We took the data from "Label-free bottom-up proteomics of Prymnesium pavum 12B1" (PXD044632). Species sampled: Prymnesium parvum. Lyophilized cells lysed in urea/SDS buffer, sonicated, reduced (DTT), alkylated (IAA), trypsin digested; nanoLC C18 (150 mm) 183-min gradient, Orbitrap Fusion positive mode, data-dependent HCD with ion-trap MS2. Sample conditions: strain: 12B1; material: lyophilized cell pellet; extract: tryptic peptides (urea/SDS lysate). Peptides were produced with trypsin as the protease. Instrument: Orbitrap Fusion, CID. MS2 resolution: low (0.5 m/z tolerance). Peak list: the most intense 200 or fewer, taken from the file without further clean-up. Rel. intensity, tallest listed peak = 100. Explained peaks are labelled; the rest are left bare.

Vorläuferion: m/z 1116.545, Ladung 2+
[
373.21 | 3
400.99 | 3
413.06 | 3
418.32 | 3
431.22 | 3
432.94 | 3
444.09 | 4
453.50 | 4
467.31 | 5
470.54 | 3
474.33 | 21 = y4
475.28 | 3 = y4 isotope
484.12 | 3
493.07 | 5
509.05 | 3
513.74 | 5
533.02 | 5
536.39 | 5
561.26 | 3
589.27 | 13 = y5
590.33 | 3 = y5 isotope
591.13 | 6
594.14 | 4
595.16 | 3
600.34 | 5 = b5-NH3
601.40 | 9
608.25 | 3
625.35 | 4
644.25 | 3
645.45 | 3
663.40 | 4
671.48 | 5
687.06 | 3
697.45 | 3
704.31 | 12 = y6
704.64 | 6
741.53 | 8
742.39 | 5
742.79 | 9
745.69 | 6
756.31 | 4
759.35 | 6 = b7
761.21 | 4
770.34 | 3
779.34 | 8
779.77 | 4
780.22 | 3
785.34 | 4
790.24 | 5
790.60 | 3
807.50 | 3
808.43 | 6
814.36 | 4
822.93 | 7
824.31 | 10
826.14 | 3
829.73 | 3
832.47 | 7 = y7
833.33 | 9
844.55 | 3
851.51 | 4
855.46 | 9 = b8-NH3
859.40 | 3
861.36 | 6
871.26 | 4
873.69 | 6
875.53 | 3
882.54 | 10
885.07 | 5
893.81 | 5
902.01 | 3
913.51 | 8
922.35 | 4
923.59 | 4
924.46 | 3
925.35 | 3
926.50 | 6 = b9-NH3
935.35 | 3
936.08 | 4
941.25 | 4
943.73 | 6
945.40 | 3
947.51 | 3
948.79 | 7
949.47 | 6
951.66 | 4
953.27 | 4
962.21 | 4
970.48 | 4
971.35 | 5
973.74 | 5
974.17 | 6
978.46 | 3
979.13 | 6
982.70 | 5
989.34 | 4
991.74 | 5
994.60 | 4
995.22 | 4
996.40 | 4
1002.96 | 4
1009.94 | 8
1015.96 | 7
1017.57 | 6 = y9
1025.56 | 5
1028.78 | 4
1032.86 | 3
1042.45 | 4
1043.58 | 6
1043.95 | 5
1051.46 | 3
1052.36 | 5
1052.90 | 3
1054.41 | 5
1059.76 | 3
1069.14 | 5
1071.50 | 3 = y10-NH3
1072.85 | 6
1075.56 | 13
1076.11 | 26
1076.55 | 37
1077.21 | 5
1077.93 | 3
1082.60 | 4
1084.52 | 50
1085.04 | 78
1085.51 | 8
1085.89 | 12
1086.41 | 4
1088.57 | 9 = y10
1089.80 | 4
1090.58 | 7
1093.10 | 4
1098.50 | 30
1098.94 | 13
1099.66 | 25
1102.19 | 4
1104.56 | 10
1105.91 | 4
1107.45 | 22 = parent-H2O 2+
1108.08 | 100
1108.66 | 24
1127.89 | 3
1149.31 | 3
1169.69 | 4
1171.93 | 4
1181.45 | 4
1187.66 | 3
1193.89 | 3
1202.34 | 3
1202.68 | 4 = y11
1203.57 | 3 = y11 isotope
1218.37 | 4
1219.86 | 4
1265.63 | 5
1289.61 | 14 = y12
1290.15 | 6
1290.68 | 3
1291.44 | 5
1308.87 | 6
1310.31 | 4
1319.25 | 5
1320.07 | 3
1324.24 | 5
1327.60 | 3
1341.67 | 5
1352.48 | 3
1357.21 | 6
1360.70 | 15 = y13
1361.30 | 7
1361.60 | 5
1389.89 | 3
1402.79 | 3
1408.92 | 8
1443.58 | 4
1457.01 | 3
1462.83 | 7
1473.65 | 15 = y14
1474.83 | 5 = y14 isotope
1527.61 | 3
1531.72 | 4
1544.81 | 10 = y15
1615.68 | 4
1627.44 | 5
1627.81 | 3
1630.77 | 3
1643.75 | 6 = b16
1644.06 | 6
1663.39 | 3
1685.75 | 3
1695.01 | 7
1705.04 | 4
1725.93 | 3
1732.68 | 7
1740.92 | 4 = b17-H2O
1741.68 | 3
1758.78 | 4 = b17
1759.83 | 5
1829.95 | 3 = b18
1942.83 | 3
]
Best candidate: QVLEM(ox)AALASNAANKDDAIDR (confidence 0.99)
Share of listed intensity explained: 15%; Source protein: Plasma membrane ATPase (AB1Y20_014485, A0AB34IDV0); Position in protein: 346-366; Organism: Prymnesium parvum; Neutral mass: 2231.075 Da